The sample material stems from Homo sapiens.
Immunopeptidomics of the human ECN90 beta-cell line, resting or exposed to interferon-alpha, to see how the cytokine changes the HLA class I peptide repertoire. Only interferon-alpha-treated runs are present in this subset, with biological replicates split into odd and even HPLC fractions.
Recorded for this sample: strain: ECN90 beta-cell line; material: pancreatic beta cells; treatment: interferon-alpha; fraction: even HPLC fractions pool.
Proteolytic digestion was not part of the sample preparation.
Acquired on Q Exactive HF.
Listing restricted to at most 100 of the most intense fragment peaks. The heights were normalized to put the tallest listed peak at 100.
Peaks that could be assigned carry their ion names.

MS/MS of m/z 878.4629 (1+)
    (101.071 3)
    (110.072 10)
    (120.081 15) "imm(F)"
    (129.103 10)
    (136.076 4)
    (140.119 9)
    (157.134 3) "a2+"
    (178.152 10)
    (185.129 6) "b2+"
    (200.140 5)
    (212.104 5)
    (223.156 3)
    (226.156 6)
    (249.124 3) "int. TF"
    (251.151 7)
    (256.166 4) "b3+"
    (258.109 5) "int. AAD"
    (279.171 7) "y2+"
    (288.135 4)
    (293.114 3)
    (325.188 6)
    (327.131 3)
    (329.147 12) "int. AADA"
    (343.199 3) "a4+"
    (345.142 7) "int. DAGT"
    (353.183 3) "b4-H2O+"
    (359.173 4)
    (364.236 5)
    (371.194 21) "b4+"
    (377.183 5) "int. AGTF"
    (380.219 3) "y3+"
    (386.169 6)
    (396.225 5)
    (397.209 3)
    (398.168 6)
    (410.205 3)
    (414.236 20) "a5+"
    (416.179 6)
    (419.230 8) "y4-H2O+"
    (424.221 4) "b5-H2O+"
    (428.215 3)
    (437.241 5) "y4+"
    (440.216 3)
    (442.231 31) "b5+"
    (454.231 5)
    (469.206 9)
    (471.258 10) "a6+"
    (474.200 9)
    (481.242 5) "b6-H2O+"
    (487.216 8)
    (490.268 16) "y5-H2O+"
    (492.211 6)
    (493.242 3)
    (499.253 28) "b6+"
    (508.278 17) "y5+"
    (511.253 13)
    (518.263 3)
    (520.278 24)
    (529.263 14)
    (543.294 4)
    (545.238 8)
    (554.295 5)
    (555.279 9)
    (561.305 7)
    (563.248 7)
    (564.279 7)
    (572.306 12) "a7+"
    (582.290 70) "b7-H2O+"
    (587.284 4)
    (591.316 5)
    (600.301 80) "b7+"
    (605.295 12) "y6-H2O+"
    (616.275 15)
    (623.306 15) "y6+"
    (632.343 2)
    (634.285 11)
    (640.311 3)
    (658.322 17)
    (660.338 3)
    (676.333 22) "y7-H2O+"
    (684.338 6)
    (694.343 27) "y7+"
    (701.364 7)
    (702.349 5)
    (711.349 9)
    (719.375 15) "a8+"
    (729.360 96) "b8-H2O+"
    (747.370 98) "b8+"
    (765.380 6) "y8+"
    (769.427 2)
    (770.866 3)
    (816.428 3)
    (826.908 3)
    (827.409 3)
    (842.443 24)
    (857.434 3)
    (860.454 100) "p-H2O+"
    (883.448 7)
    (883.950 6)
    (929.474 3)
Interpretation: LAADAGTFL, almost certain, 99%
Modified residues: none
Chemical formula: C40H63N9O13
Precursor mass error: +1.2 ppm
Intensity explained: 66%
Backbone bonds with an ion: 8 of 8
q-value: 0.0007
Protein match: Endophilin-B1 (SH3GLB1, Q9Y371)
Residues: 11-19
Precursor neutral mass: 877.456 Da